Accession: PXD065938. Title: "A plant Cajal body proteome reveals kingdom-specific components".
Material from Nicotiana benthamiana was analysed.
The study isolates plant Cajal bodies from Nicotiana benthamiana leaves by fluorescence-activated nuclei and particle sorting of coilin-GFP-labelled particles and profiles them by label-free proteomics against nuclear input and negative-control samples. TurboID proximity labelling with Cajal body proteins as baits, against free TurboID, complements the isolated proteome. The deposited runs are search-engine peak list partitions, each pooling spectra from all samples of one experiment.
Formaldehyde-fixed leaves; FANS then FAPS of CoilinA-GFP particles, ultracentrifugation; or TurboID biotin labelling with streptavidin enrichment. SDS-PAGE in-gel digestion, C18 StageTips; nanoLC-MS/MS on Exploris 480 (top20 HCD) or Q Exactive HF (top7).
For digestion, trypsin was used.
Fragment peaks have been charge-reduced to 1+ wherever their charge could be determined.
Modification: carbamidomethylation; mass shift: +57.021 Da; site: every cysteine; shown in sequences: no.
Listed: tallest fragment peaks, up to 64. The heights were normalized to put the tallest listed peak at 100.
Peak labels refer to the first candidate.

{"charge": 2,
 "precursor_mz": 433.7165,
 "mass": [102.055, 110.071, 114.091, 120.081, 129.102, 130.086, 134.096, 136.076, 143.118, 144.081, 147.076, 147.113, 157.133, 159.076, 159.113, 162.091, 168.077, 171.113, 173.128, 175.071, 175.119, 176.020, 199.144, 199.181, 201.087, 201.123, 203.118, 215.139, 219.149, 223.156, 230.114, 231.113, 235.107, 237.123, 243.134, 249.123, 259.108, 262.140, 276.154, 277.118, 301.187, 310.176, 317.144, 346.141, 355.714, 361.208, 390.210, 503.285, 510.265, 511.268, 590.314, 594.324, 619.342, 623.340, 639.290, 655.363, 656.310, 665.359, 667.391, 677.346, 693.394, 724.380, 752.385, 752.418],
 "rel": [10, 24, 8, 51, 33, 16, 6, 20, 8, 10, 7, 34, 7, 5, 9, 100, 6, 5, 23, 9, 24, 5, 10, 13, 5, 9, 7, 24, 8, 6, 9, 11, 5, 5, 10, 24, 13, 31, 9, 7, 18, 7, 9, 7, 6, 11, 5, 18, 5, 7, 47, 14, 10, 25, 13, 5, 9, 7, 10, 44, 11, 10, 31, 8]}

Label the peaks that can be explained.
147.113	y1 +K
262.140	y2 +D
361.208	y3 +V
503.285	y5 +AA
590.314	y6 +S
677.346	y7 +S
277.118	b2 +[Acetyl]-FS
129.102	y1-H2O
130.086	y1-NH3
259.108	b2-H2O
346.141	b3-H2O
162.091	a1
249.123	a2
143.118	internal-AV-CO
147.076	internal-SS-CO
159.076	internal-SA
171.113	internal-AV
175.071	internal-SS
230.114	internal-SAA
317.144	internal-SSAA
120.081	immonium F

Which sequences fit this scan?
[Acetyl]-FSSAAVDK
Est. probability: 85%
Alternatives: none in contention

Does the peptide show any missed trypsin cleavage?
Zero.

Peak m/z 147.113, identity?
m/z 147.113 corresponds to y1, i.e. the last residue (K), charge 1+.

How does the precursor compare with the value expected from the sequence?
Using the theoretical m/z of 433.7164, one obtains an error of +0.3 ppm.